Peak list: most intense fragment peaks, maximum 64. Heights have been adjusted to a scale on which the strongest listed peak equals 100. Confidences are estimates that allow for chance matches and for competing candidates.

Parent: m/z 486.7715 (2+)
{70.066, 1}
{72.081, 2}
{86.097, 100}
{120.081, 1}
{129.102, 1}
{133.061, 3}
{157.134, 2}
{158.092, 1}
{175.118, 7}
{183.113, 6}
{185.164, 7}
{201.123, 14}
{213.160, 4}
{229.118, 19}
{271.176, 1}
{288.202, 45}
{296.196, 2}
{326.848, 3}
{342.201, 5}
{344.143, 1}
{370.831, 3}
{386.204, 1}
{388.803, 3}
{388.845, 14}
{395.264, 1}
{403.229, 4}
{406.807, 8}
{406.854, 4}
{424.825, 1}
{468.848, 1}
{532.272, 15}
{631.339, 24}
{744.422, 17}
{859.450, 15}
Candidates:
1. LDIVEDIR (confidence 99%)
Modified residues: none | Precursor error: -0.3 ppm | Intensity explained: 84% | Backbone bonds with an ion: 7 of 7 | Observed mass: 971.528 Da | Order not fixed by the main ion series: none
Assigned peaks: L/I immonium = 86.097, y2 = 288.202, y5 = 631.339, b2 = 229.118, y6 = 744.422, y4 = 532.272, y7 = 859.450, a2 = 201.123, internal IV-CO = 185.164, y1 = 175.118, b3 = 342.201, y3 = 403.229, internal IV = 213.160, V immonium = 72.081, y2-NH3 = 271.176, y1-NH3 = 158.092, internal VED = 344.143, y3-NH3 = 386.204

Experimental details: Sample source (organism): Xenopus laevis. The digestion used trypsin. Measured on Q Exactive Plus.